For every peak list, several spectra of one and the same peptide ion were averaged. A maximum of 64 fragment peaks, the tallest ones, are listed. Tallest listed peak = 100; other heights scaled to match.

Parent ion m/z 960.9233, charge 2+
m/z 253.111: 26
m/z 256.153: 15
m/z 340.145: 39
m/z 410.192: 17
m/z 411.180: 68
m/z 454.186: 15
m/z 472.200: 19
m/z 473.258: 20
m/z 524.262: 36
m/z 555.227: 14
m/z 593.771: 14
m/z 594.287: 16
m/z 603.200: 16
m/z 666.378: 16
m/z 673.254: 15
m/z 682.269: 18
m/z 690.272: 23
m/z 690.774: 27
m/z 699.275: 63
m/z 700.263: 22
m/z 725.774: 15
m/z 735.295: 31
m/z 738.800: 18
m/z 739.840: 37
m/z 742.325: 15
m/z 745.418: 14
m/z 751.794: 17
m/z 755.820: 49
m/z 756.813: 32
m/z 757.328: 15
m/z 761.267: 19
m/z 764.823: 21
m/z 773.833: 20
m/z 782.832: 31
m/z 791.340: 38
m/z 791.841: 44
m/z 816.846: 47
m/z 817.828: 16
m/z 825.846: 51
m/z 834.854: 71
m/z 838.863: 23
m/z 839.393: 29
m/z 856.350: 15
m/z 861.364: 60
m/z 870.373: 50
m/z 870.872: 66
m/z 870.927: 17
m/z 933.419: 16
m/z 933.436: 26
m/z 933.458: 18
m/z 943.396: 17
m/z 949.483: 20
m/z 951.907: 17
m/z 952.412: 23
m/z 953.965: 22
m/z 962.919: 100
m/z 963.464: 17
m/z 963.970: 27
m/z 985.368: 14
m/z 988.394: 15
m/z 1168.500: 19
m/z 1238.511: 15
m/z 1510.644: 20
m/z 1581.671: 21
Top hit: EDGLGC[Carbamidomethyl]ENLHGSGAIASAY (99%)
Modifications: carbamidomethylation on C6
Matched intensity: 53%
Fragment ions:
y2	253.111
y3	340.145
y4	411.180
y5	524.262
y10	933.436
y17++	838.863
b5	472.200
b7	761.267
b9	988.394
b14++	699.275
b15	1510.644
b15++	755.820
b16	1581.671
b16++	791.340
b17++	834.854
b18++	870.373
b5-H2O	454.186
b14-H2O++	690.272
b14-NH3++	690.774
b16-NH3++	782.832
b17-H2O++	825.846
b18-H2O++	861.364
precursor-H2O++	951.907
b16++ M+1	791.841
b18++ M+1	870.872
precursor-H2O++ M+1	952.412

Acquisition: organism=Zea mays. Fragmentation was carried out by CID.